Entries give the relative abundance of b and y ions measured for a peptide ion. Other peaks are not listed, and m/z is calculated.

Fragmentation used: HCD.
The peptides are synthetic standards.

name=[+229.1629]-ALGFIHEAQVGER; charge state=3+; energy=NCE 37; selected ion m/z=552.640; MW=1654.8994
M/Z  I(rel) %  assignment
175.119  25  y1+
301.207  7  b1+
304.162  1  y2+
361.183  9  y3+
414.291  7  b2+
434.766  23  b6++
460.251  13  y4+
463.228  20  y8++
471.313  39  b3+
499.287  22  b7++
534.806  10  b8++
588.310  14  y5+
598.835  6  b9++
618.381  100  b4+
648.369  1  b10++
659.347  62  y6+
676.880  1  b11++
731.465  72  b5+
788.390  63  y7+
868.524  2  b6+
925.449  21  y8+
1038.533  2  y9+

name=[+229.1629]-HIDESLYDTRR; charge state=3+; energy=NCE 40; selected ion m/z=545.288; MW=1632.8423
M/Z  I(rel) %  assignment
166.114  2  y2++
175.119  100  y1+
184.118  5  b1++
216.638  73  y3++
274.151  4  y4++
298.174  38  b3++
331.220  11  y2+
355.683  6  y5++
362.695  16  b4++
367.229  56  b1+
406.211  10  b5++
412.225  5  y6++
432.268  9  y3+
455.741  11  y7++
480.313  16  b2+
520.262  15  y8++
547.295  6  y4+
577.775  3  y9++
595.340  42  b3+
634.318  9  y10++
710.358  4  y5+
724.383  20  b4+
730.373  6  b10++
811.415  20  b5+
924.499  7  b6+
1202.589  6  b8+

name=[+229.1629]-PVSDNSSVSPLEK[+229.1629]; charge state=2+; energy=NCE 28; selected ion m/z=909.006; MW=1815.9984
M/Z  I(rel) %  assignment
327.223  4  b1+
376.276  76  y1+
426.291  43  b2+
505.318  33  y2+
513.323  17  b3+
618.402  5  y3+
628.350  77  b4+
715.455  100  y4+
742.393  21  b5+
802.487  68  y5+
829.425  23  b6+
901.556  15  y6+
916.457  39  b7+
988.588  19  y7+
1015.526  39  b8+
1075.620  19  y8+
1102.558  53  b9+
1189.663  40  y9+
1199.611  2  b10+
1304.690  10  y10+
1312.695  12  b11+
1391.722  27  y11+
1441.737  23  b12+
1490.790  6  y12+

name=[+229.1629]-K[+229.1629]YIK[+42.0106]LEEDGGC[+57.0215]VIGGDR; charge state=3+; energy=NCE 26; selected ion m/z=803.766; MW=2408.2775
M/Z  I(rel) %  assignment
175.119  22  y1+
294.218  5  b1++
347.167  3  y3+
375.749  9  b2++
404.189  26  y4+
432.291  29  b3++
517.273  10  y5+
517.344  66  b4++
573.886  54  b5++
587.428  3  b1+
616.341  7  y6+
638.407  62  b6++
702.929  38  b7++
760.442  100  b8++
776.372  2  y7+
788.953  14  b9++
817.464  10  b10++
833.393  9  y8+
890.415  46  y9+
897.479  14  b11++
947.013  17  b12++
1003.555  15  b13++
1005.442  16  y10+
1032.066  3  b14++
1033.681  4  b4+
1118.090  14  b16++
1134.484  13  y11+
1263.527  13  y12+
1376.611  9  y13+
1546.717  5  y14+

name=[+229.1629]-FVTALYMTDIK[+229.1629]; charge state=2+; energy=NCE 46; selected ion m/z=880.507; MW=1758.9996
M/Z  I(rel) %  assignment
376.276  48  y1+
377.239  100  b1+
476.307  47  b2+
489.360  41  y2+
577.355  57  b3+
604.387  10  y3+
648.392  52  b4+
705.434  5  y4+
761.476  23  b5+
836.475  5  y5+
924.539  6  b6+
999.538  2  y6+
1271.654  1  b9+

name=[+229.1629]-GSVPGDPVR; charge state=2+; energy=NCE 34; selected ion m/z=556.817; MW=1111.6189
M/Z  I(rel) %  assignment
175.119  12  y1+
287.192  1  b1+
371.240  100  y3+
374.224  4  b2+
473.292  15  b3+
640.341  3  y6+
742.393  54  b6+
938.514  1  b8+

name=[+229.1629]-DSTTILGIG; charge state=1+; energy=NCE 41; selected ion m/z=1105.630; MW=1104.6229
M/Z  I(rel) %  assignment
345.197  55  b1+
432.229  39  b2+
533.277  76  b3+
634.325  100  b4+
747.409  24  b5+
860.493  10  b6+
917.514  6  b7+

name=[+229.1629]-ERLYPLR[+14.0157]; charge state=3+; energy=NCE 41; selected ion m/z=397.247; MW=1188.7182
M/Z  I(rel) %  assignment
189.135  100  y1+
200.139  9  y3++
258.161  46  b2++
302.219  23  y2+
314.703  12  b3++
359.213  25  b1+
396.234  22  b4++
399.271  79  y3+
416.264  5  y6++
444.761  6  b5++
515.314  3  b2+
562.335  25  y4+
675.419  13  y5+